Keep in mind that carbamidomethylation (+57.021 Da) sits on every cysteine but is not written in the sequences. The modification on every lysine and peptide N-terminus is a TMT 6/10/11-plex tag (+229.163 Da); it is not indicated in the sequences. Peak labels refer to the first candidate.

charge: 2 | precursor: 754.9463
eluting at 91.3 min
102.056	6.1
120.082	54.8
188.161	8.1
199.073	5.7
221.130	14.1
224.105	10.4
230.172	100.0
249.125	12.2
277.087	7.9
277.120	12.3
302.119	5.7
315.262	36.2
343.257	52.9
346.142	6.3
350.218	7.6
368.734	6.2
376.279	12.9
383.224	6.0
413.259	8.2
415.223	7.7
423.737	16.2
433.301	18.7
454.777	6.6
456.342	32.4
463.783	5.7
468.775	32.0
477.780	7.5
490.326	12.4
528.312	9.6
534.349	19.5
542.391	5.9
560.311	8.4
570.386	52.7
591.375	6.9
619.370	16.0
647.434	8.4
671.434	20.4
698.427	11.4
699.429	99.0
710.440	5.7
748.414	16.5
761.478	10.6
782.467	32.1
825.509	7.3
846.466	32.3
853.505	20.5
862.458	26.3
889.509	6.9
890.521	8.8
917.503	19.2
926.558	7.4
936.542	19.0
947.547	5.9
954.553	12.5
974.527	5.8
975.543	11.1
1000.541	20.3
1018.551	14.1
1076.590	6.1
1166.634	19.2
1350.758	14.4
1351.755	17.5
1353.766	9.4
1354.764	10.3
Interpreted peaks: y1 +K 376.279, y2 +G 433.301, y3 +T 534.349, y4 +L 647.434, y5 +N 761.478, y6 +E 890.521, y8 +FE 1166.634, b1 +I 343.257, b2 +F 490.326, b3 +E 619.370, b4 +E 748.414, b5 +N 862.458, b6 +L 975.543, b7 +T 1076.590, a1 315.262, a3 591.375, a6 947.547, imm E 102.056, imm F 120.082, tag ion 230.172
Possible identities:
* IFEENLTGK | very strong, 99%
Modified residues: only the fixed ones; Chemical formula: C63[13C]8H115N13[15N]2O20; Theoretical neutral mass: 1507.8652 Da; Precursor error: +8.5 ppm; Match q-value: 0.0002; From protein: Transcriptional regulator, GntR family (Dhaf_0194, B8FZH9); Residues: 23-31; Stretches of unproven order: none

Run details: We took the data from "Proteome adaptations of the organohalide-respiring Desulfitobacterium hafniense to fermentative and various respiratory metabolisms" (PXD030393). The analysed material came from Desulfitobacterium hafniense DCB-2. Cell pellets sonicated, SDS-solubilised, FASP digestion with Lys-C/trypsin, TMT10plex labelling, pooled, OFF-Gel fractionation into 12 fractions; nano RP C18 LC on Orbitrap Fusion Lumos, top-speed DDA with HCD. Sample details: strain: DCB-2; material: cells; extract: OFF-Gel peptide fraction; fraction: 02. The sample was digested using trypsin. Fragment spectra were generated by HCD and measured on Orbitrap Fusion Lumos.